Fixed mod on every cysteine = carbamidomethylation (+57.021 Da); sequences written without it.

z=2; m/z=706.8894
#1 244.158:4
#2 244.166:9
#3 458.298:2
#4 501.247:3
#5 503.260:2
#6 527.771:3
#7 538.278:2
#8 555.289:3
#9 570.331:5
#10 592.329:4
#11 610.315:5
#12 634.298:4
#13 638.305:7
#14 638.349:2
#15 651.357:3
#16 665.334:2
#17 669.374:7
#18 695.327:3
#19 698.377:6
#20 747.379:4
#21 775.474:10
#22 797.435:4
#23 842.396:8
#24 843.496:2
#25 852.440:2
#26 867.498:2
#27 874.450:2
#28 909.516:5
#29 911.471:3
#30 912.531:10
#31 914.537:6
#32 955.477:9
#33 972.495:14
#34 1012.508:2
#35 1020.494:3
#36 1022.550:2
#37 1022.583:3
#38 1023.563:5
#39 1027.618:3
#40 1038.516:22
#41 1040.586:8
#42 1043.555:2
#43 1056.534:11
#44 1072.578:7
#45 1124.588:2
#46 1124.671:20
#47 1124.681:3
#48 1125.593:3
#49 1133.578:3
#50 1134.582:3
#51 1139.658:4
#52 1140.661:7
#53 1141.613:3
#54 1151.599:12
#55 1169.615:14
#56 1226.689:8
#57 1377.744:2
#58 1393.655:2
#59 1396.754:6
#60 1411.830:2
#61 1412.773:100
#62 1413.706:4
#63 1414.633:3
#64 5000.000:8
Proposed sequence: WSVQHGFITIPK (prob. 0.99)
Modified residues: none
Elemental formula: C68H101N17O16
Theoretical neutral mass: 1411.7612 Da
Share of listed intensity explained: 61%
Bond coverage: 10 of 11
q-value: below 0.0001
Order not fixed by the main ion series: P11-K12
Annotated peaks: y2 (244.166) | y4 (458.298) | b4 (501.247) | y10++ (570.331) | a5 (610.315) | b5 (638.305) | b6 (695.327) | prec-NH3++ (698.377) | y7 (775.474) | b7 (842.396) | y8 (912.531) | b8 (955.477) | y9-H2O (1022.583) | y9-NH3 (1023.563) | b9-H2O (1038.516) | y9 (1040.586) | b9 (1056.534) | y10 (1139.658) | a10 (1141.613) | b10-H2O (1151.599) | b10 (1169.615) | y11 (1226.689) | prec (1412.773)

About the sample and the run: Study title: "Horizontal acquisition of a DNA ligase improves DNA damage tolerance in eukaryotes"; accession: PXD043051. Sample from Adineta vaga. Conditions of this sample: material: whole animal soluble protein extract. Digestion of the proteins employed trypsin. The peptides were measured on timsTOF Pro.